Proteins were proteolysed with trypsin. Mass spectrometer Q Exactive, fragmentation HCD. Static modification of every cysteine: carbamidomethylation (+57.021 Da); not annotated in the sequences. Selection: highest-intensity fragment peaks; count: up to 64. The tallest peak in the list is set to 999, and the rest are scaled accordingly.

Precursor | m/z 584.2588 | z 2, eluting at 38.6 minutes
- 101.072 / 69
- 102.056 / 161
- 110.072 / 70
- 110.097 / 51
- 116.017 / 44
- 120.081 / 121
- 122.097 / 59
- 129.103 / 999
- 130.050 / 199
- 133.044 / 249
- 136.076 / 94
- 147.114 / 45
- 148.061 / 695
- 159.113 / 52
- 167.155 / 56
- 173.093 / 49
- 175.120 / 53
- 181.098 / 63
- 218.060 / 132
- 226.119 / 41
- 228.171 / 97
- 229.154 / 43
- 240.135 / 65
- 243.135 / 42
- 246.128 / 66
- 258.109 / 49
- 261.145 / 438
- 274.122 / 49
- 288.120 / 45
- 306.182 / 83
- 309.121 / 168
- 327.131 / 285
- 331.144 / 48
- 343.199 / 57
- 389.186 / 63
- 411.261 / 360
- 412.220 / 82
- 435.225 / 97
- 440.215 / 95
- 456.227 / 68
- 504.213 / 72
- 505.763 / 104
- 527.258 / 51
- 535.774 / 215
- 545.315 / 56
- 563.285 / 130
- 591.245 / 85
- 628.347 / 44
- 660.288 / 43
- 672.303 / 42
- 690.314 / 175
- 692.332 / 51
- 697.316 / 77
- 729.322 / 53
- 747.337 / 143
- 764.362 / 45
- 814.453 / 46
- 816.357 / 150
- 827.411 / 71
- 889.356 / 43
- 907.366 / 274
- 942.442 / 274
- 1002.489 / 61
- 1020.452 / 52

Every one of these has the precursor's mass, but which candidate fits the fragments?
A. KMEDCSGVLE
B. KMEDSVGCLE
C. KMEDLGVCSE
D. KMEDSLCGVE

Answer B: KMEDSVGCLE.

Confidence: firm
Identified fragments:
- Imm-E, 102.056
- y1-H2O, 130.050
- Imm-C(cam), 133.044
- y1, 148.061
- y2-H2O, 243.135
- y2, 261.145
- internal GCL, 331.144
- b3, 389.186
- b4, 504.213
- b5, 591.245
- b6-H2O, 672.303
- b6, 690.314
- b7-H2O, 729.322
- b7, 747.337
- b8-H2O, 889.356
- b8, 907.366
- b9, 1020.452